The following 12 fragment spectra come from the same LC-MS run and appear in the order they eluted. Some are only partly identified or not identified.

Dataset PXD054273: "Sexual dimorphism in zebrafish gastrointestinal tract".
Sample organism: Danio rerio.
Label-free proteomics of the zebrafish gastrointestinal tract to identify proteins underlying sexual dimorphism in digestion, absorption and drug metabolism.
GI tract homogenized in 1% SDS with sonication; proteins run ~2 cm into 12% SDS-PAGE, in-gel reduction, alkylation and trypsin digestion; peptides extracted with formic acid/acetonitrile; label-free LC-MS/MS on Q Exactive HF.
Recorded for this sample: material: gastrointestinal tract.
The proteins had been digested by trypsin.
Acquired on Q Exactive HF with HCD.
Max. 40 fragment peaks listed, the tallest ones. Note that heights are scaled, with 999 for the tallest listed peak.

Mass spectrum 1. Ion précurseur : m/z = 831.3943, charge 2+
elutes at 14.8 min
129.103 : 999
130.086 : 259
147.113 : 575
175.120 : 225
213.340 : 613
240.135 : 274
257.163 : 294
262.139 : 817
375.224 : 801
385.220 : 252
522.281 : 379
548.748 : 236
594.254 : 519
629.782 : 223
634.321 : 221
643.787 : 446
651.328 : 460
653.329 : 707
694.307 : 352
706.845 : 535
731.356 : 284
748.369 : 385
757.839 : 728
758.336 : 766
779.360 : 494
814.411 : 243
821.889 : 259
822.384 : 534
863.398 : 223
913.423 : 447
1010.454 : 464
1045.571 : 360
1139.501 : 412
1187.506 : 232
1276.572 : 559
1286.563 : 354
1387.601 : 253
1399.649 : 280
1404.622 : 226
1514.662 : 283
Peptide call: KQQHEFDNC[Carbamidomethyl]VLDK isolated at M+1
Confidence: 0.99
Mods: carbamidomethylation on C9
Matched peaks:
129.103 → y1-H2O+
130.086 → y1-NH3+
147.113 → y1+
240.135 → b2-NH3+
257.163 → b2+
262.139 → y2+
375.224 → y3+
385.220 → b3+
522.281 → b4+
594.254 → b9++
629.782 → y10-H2O++
634.321 → y5+
643.787 → b10++
651.328 → b5+
694.307 → y11-NH3++
748.369 → y6+
757.839 → b12++
758.336 → y12-NH3++
821.889 → parent-H2O++
822.384 → parent-NH3++
863.398 → y7+
913.423 → b7+
1010.454 → y8+
1139.501 → y9+
1187.506 → b9+
1276.572 → y10+
1286.563 → b10+
1387.601 → y11-NH3+
1399.649 → b11+
1404.622 → y11+
1514.662 → b12+

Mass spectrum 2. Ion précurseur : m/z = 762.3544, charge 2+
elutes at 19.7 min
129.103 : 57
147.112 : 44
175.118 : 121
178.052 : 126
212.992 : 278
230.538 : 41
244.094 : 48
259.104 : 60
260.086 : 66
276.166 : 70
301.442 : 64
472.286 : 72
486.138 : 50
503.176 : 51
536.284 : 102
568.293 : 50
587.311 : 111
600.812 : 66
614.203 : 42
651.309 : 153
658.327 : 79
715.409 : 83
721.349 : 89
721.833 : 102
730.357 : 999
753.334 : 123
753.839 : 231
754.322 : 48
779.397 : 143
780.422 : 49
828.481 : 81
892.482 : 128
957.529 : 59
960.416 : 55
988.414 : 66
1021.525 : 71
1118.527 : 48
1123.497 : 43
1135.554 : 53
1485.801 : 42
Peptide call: SGN[Deamidated]ENELKDM[Oxidation]ITR
Confidence: 0.90
Mods: deamidation on N3 and oxidation on M10
Matched peaks:
175.118 → y1+
260.086 → b3+
276.166 → y2+
472.286 → y4-CH4SO+
486.138 → b5-NH3+
503.176 → b5+
536.284 → y4+
568.293 → y9++
587.311 → y5-CH4SO+
614.203 → b6-H2O+
651.309 → y5+
715.409 → y6-CH4SO+
753.334 → parent-H2O++
753.839 → parent-NH3++
779.397 → y6+
892.482 → y7+
957.529 → y8-CH4SO+
960.416 → a9+
988.414 → b9+
1021.525 → y8+
1118.527 → y9-NH3+
1135.554 → y9+

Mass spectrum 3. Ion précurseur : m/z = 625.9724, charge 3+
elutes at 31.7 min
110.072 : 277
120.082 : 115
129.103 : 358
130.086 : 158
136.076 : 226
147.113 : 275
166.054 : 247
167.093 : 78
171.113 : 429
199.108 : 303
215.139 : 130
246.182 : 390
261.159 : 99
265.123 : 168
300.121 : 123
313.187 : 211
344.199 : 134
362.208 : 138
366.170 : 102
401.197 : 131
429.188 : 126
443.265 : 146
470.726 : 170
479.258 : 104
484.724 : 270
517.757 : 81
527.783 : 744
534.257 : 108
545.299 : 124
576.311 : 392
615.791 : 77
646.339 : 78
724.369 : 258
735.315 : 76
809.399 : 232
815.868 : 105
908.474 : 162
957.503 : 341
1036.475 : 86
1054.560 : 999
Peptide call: GAYHPFTH[Carbamidomethyl]VYTPSDVK
Confidence: 0.35
Matched peaks:
110.072 → H immonium
120.082 → F immonium
129.103 → y1-H2O+
130.086 → y1-NH3+
136.076 → Y immonium
147.113 → y1+
246.182 → y2+
300.121 → internal PSD
401.197 → a4+
429.188 → b4+
484.724 → b8++
534.257 → b9++
545.299 → y5+
615.791 → b10++
646.339 → y6+
724.369 → y12++
809.399 → y7+
815.868 → b14++
908.474 → y8+

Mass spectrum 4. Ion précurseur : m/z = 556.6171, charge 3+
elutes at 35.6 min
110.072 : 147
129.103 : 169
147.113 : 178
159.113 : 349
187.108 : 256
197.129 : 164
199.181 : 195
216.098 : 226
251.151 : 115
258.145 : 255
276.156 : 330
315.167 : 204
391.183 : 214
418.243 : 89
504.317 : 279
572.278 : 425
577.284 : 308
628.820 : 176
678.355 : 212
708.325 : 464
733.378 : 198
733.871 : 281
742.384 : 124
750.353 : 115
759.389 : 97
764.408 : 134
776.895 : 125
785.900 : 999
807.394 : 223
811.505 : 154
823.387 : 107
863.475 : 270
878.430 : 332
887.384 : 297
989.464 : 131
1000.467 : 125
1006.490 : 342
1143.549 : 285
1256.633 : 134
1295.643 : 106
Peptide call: [Carbamidomethyl]-HVGDLGNVTADASGVAK
Confidence: 0.15
Could also be: H[Carbamidomethyl]VGDLGNVTADASGVAK, 0.10; HVGD[Carbamidomethyl]LGNVTADASGVAK, 0.05
The doubt is over which residue is modified.
Matched peaks (first sequence):
110.072 → H immonium
129.103 → y1-H2O+
147.113 → y1+
159.113 → y3++
258.145 → y6-NH3++
315.167 → y7-H2O++
750.353 → b7+

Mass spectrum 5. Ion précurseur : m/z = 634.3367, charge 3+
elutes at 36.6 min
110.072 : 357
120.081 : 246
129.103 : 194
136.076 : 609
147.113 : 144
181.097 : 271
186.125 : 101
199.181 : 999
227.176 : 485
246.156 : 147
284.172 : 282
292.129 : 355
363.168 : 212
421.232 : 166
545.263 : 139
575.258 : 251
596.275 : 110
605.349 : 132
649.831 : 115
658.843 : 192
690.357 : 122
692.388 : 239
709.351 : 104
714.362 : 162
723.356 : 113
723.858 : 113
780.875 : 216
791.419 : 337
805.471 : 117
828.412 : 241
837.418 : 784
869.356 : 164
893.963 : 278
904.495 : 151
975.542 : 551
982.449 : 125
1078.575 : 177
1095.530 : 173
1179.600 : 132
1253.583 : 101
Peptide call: ILLDEHTSADLSALHHK isolated at M+1
Confidence: 0.99
Mods: none
Matched peaks:
110.072 → H immonium
129.103 → y1-H2O+
147.113 → y1+
199.181 → a2+
227.176 → b2+
284.172 → y2+
421.232 → y3+
605.349 → y5+
649.831 → y12-H2O++
658.843 → y12++
692.388 → y6+
714.362 → y13-H2O++
723.356 → y13++
723.858 → y13++ isotope
780.875 → y14++
805.471 → y7+
828.412 → y15-H2O++
837.418 → y15++
893.963 → y16++
1078.575 → y10+
1095.530 → b10+
1179.600 → y11+

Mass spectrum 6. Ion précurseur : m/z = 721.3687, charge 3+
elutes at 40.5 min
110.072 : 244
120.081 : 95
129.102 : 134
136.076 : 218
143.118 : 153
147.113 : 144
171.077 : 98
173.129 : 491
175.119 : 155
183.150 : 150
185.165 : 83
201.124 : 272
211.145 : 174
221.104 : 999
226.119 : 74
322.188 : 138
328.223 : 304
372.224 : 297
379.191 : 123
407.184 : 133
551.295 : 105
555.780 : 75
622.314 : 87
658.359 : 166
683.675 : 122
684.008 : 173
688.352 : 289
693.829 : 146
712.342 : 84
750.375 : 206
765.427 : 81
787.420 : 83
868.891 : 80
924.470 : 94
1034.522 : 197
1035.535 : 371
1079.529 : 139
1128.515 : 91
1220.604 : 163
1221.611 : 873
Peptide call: LPSH[Carbamidomethyl]NIYGLGEHVHQTFR
Confidence: 0.30
Matched peaks:
110.072 → H immonium
120.081 → F immonium
136.076 → Y immonium
175.119 → y1+
183.150 → a2+
211.145 → b2+
322.188 → y2+
551.295 → y4+
555.780 → y9++
622.314 → y15+++
683.675 → y17+++
684.008 → y17+++ isotope
688.352 → y5+
787.420 → y6+
1035.535 → b9-NH3+
1220.604 → b11-H2O+

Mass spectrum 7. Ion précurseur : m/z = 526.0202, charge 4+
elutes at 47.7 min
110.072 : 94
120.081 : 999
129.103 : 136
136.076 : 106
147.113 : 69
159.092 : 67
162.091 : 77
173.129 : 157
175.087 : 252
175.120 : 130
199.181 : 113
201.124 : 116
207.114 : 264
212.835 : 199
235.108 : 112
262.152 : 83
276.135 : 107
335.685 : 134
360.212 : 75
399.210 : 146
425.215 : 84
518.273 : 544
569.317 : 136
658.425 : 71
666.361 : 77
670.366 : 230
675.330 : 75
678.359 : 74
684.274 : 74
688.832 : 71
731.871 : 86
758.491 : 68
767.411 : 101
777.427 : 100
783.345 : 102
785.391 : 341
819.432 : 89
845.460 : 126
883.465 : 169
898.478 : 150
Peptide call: FSTGANRP[Oxidation]GIWIDTGIHSR
Confidence: 0.55
Could also be: FSTGANRPGIW[Oxidation]IDTGIHSR, 0.10; FSTGANRPGIW[Oxidation]IDTGLHSR, 0.10
Matched peaks (first sequence):
110.072 → H immonium
120.081 → F immonium
159.092 → W immonium
175.120 → y1+
207.114 → a2+
235.108 → b2+
262.152 → y2+
335.685 → y6++
399.210 → y3+
569.317 → y5+
670.366 → y6+
785.391 → y7+
819.432 → y14++
883.465 → y16++
898.478 → y8+

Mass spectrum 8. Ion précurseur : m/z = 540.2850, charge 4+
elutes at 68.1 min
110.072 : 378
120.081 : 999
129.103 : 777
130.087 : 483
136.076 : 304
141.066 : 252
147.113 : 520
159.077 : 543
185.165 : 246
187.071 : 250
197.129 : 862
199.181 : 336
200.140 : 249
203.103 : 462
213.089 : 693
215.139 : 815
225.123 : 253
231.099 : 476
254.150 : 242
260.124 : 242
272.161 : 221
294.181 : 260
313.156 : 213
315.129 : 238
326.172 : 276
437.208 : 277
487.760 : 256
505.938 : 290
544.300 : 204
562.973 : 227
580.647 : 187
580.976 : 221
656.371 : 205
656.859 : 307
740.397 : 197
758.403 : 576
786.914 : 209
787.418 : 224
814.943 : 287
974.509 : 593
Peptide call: ELTE[Carbamidomethyl]LGEQVKPHFEGIFK
Confidence: 0.20
Could also be: ELTELGEQVK[Carbamidomethyl]PHFEGIFK, 0.10; ELTELGE[Carbamidomethyl]QVKPHFEGIFK, 0.10
The doubt is over which residue is modified.
Matched peaks (first sequence):
110.072 → H immonium
120.081 → F immonium
129.103 → y1-H2O+
130.087 → y1-NH3+
147.113 → y1+
159.077 → internal GE-CO
187.071 → internal GE
215.139 → a2+
225.123 → b2-H2O+
294.181 → y2+
315.129 → internal GEQ
326.172 → b3-H2O+
487.760 → y8++
505.938 → y13+++
656.371 → y11-H2O++
656.859 → y11-NH3++
740.397 → y6+
758.403 → y13++
814.943 → y14++
974.509 → y8+

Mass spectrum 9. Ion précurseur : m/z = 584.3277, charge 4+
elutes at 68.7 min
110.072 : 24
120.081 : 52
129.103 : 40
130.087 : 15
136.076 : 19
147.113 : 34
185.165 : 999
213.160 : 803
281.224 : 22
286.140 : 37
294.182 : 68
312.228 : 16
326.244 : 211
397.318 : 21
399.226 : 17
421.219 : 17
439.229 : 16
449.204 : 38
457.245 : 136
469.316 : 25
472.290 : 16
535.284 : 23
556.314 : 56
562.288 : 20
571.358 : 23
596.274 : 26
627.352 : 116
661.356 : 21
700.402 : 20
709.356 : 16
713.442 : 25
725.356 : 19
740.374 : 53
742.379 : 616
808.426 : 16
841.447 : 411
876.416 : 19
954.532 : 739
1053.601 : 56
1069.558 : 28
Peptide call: KLNIPFPQVNIPDQDIEKPK isolated at M+1
Confidence: 0.55
Matched peaks:
120.081 → F immonium
129.103 → y1-H2O+
130.087 → y1-NH3+
147.113 → y1+
469.316 → b4+
535.284 → y9++
713.442 → b6+
1069.558 → y9+

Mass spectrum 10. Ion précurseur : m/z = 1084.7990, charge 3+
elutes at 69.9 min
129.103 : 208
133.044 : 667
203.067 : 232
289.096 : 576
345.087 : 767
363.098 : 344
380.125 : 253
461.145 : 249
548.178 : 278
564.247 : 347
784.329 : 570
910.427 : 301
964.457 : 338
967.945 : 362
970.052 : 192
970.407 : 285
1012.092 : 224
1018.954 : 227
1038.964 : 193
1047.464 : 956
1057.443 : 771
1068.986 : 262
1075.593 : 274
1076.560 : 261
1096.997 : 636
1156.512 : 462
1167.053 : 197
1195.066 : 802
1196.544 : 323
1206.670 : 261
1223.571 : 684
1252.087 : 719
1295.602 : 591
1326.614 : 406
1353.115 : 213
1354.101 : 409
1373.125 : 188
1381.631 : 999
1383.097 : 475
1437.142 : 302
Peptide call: DSC[Carbamidomethyl]QGDSGGPVVC[Carbamidomethyl]NGELH[Carbamidomethyl]GIVSWGYGC[Carbamidomethyl]AEK
Confidence: 0.50
Could also be: DSC[Carbamidomethyl]QGDSGGPVVC[Carbamidomethyl]NGE[Carbamidomethyl]LHGIVSWGYGC[Carbamidomethyl]AEK, 0.20
The doubt is over which residue is modified.
Matched peaks (first sequence):
129.103 → y1-H2O+
133.044 → C(cam) immonium
203.067 → b2+
289.096 → internal C[Carbamidomethyl]Q
345.087 → b3-H2O+
363.098 → b3+
461.145 → internal C[Carbamidomethyl]QGD
548.178 → b5+
564.247 → y5+
784.329 → y7+
910.427 → y16++
970.407 → y8+
1038.964 → y18-NH3++
1047.464 → y18++
1057.443 → y9+
1096.997 → y19++
1156.512 → y10+
1195.066 → y21++
1223.571 → y22++
1252.087 → y23++
1295.602 → y24++
1326.614 → y12+
1353.115 → y25++
1373.125 → y26-NH3++
1381.631 → y26++
1437.142 → y27-NH3++

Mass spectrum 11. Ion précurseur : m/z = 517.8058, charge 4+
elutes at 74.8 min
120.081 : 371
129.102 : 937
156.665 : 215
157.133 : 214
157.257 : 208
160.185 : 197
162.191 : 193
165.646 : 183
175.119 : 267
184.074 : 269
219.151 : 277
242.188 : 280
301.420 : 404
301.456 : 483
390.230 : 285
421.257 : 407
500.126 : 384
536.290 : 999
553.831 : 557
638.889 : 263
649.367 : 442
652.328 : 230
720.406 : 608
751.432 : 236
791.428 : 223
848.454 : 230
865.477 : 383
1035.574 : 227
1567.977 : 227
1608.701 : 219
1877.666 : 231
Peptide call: IKPKPSVEINIGAALDFVR isolated at M+1
Confidence: 0.99
Mods: none
Matched peaks:
120.081 → F immonium
175.119 → y1+
242.188 → b2+
421.257 → y3+
536.290 → y4+
553.831 → b10++
638.889 → b12++
649.367 → y5+
720.406 → y6+
791.428 → y7+
848.454 → y8+

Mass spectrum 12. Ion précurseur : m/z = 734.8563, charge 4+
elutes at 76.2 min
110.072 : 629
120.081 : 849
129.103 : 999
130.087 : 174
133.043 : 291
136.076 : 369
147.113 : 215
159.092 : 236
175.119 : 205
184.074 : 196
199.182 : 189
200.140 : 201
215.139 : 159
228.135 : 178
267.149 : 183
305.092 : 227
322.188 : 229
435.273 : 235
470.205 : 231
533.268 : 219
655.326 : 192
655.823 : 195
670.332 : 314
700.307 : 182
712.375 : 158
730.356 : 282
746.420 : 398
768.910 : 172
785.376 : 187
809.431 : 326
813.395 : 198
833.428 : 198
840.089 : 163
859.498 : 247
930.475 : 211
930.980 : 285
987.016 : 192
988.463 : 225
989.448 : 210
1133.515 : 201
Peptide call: SGC[Carbamidomethyl]LYHSTVQHELLHALGFN[Deamidated]HEQTR isolated at M+1
Confidence: 0.65
Could also be: SGC[Carbamidomethyl]LYHSTVQHELLHALGFNHEQTR isolated at M+2, 0.25
The 1 Da shift has two readings: isotope or deamidation.
Matched peaks (first sequence):
110.072 → H immonium
120.081 → F immonium
133.043 → C(cam) immonium
136.076 → Y immonium
175.119 → y1+
200.140 → internal VQ-CO
228.135 → internal VQ
305.092 → b3+
322.188 → internal LHA
435.273 → internal LLHA
533.268 → y4+
655.823 → y11++
670.332 → y5+
700.307 → b12++
712.375 → y12++
730.356 → parent-NH3++++
768.910 → y13++
813.395 → b14++
833.428 → y14++
840.089 → y21+++
989.448 → y8+
1133.515 → b10+